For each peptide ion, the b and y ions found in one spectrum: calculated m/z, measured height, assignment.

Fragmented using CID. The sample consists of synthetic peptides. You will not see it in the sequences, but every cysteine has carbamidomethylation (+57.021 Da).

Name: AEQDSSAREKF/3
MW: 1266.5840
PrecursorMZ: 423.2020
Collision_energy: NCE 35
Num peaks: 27
166.086 7 y1
201.087 132 b2
212.116 1 y3++
290.166 1 y4++
294.181 4 y2
325.685 4 y5++
329.146 14 b3
369.201 9 y6++
412.717 65 y7++
423.191 1 b8++
423.224 1 y3
444.173 10 b4
470.230 169 y8++
487.712 1 b9++
531.205 1 b5
534.259 999 y9++
551.760 8 b10++
579.325 1 y4
598.781 45 y10++
618.237 1 b6
650.362 1 y5
689.274 1 b7
737.394 1 y6
824.426 4 y7
845.375 1 b8
939.453 1 y8
974.417 1 b9

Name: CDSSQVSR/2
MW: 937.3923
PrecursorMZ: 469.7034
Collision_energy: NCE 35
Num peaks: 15
175.119 109 y1
245.143 33 y4++
262.151 530 y2
276.065 408 b2
332.175 47 y6++
361.219 329 y3
363.097 326 b3
450.129 823 b4
489.278 278 y4
576.310 368 y5
578.188 245 b5
663.342 999 y6
677.256 94 b6
764.288 60 b7
778.369 101 y7

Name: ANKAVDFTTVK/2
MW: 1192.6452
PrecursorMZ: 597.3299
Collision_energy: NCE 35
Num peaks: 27
186.087 15 b2
242.648 1 b5++
246.181 28 y2
298.176 12 y5++
300.161 2 b6++
314.182 114 b3
347.229 54 y3
385.219 211 b4
405.224 6 y7++
424.219 5 b8++
448.277 67 y4
474.743 3 b9++
484.288 147 b5
504.790 630 y9++
524.277 3 b10++
561.811 135 y10++
595.345 4 y5
599.315 6 b6
710.372 420 y6
746.383 28 b7
809.440 693 y7
847.431 23 b8
880.477 999 y8
948.479 28 b9
1008.572 96 y9
1047.547 64 b10
1122.615 1 y10

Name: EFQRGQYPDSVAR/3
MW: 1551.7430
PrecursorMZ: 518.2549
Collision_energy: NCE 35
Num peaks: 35
173.116 1 y3++
175.119 6 y1
246.156 18 y2
277.118 11 b2
281.143 1 b4++
309.653 9 b5++
322.672 838 y6++
345.224 15 y3
373.683 13 b6++
404.203 257 y7++
405.177 15 b3
432.257 163 y4
455.214 129 b7++
468.233 6 y8++
496.743 31 y9++
503.741 15 b8++
547.283 98 y5
561.254 25 b9++
561.278 25 b4
574.794 66 y10++
604.770 3 b10++
618.299 12 b5
638.823 112 y11++
644.336 999 y6
654.304 1 b11++
689.823 3 b12++
712.357 20 y12++
746.358 22 b6
807.400 145 y7
909.421 49 b7
935.458 2 y8
992.480 1 y9
1006.474 1 b8
1121.501 1 b9
1208.533 1 b10

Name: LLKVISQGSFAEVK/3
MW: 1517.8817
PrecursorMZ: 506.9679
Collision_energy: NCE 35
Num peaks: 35
147.113 25 y1
178.139 4 b3++
188.116 7 y3++
227.175 327 b2
246.181 249 y2
284.215 14 b5++
297.168 48 y5++
340.684 125 y6++
355.270 71 b3
369.195 149 y7++
375.224 100 y3
391.760 143 b7++
420.271 104 b8++
433.224 160 y8++
446.261 325 y4
463.787 190 b9++
476.740 362 y9++
533.282 18 y10++
567.423 303 b5
572.840 49 b11++
582.817 114 y11++
593.329 404 y5
646.864 999 y12++
654.455 203 b6
680.361 265 y6
686.895 120 b13++
703.406 388 y13++
737.383 689 y7
782.513 97 b7
839.535 42 b8
865.441 29 y8
926.567 30 b9
952.473 23 y9
1073.635 4 b10
1164.626 13 y11

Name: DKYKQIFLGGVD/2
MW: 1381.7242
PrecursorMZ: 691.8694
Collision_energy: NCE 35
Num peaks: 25
233.113 120 y2
244.129 66 b2
290.135 28 y3
347.156 155 y4
407.193 141 b3
460.240 223 y5
462.253 25 b7++
518.795 60 b8++
535.287 157 b4
547.306 59 b9++
570.308 25 y10++
575.816 196 b10++
607.309 499 y6
625.351 999 b11++
634.356 639 y11++
720.393 126 y7
776.430 700 b6
848.451 136 y8
923.499 543 b7
976.546 246 y9
1036.583 855 b8
1093.604 160 b9
1139.609 359 y10
1150.625 127 b10
1249.694 5 b11

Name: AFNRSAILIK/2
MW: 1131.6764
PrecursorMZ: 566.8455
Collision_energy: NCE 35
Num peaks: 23
219.113 9 b2
260.197 159 y2
279.205 1 y5++
324.167 2 b6++
333.156 1 b3
373.281 127 y3
380.709 37 b7++
400.771 2 y7++
437.251 111 b8++
457.793 25 y8++
486.365 30 y4
489.257 40 b4
493.793 15 b9++
531.327 26 y9++
557.402 117 y5
576.289 8 b5
644.434 34 y6
647.326 61 b6
760.410 442 b7
800.535 4 y7
873.494 999 b8
914.578 13 y8
986.578 728 b9

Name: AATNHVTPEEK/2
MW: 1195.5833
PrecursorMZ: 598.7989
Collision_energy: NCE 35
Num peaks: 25
244.129 21 b3
248.119 4 b5++
276.155 394 y2
297.653 2 b6++
302.153 2 y5++
358.172 21 b4
405.198 32 y3
420.217 175 y7++
461.225 7 b9++
477.238 209 y8++
495.231 319 b5
502.251 999 y4
527.762 561 y9++
563.280 181 y10++
594.299 81 b6
603.298 69 y5
695.347 781 b7
702.367 491 y6
792.400 9 b8
839.426 340 y7
921.442 894 b9
953.469 78 y8
1050.485 326 b10
1054.516 58 y9
1125.553 2 y10

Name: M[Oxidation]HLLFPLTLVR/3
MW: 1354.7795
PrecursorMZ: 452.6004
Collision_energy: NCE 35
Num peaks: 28
143.054 15 b2++
175.119 73 y1
194.139 25 y3++
244.663 82 y4++
256.138 24 b4++
274.187 125 y2
285.102 55 b2
301.205 16 y5++
329.673 385 b5++
349.732 999 y6++
378.199 468 b6++
387.271 231 y3
398.186 59 b3
423.266 153 y7++
479.808 5 y8++
485.265 317 b8++
488.319 655 y4
511.270 169 b4
536.350 8 y9++
541.807 81 b9++
591.341 36 b10++
601.403 137 y5
658.338 640 b5
698.456 174 y6
755.391 9 b6
845.524 3 y7
868.475 31 b7
969.523 4 b8